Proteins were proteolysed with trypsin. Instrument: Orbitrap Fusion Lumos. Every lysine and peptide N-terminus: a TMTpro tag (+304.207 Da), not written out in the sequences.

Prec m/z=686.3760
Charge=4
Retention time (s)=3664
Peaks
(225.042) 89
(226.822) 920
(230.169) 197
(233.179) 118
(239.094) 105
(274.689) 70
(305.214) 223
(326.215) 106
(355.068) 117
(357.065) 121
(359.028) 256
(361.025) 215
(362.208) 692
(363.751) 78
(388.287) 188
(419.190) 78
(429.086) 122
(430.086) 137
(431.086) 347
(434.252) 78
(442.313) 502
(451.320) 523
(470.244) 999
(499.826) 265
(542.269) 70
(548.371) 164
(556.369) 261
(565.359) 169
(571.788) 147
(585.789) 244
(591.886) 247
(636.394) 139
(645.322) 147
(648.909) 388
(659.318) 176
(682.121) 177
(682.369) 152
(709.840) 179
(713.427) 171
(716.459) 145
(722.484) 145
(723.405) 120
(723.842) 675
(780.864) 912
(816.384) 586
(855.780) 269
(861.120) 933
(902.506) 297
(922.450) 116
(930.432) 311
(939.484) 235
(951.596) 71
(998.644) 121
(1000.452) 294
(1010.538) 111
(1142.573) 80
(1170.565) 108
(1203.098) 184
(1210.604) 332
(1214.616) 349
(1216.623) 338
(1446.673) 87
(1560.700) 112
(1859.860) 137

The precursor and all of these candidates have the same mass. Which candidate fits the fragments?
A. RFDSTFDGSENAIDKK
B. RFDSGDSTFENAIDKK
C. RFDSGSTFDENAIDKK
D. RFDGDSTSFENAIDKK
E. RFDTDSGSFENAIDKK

It is E, RFDTDSGSFENAIDKK. Count the b and y ions that match: 19 for A, 21 for B, 19 for C, 22 for D and 25 for E.

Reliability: confident, 99%
Ion assignments:
cleaved tag: 305.21
b3(2+): 362.21
y2(2+): 442.31
y1: 451.32
b5(2+): 470.24
y3(2+): 499.83
b7(2+): 542.27
y4(2+): 556.37
b8(2+): 585.79
y5(2+): 591.89
y6(2+): 648.91
b9(2+): 659.32
p-17(4+): 682.12
p-17(4+) 13C: 682.37
y7(2+): 713.43
b3: 723.41
b10(2+): 723.84
b11(2+): 780.86
b12(2+): 816.38
y11(2+): 902.51
b5-17: 922.45
b14(2+): 930.43
b5: 939.48
y3: 998.64
y13(2+): 1010.54
a8: 1142.57
b8: 1170.57
b10: 1446.67
b11: 1560.70
b14: 1859.86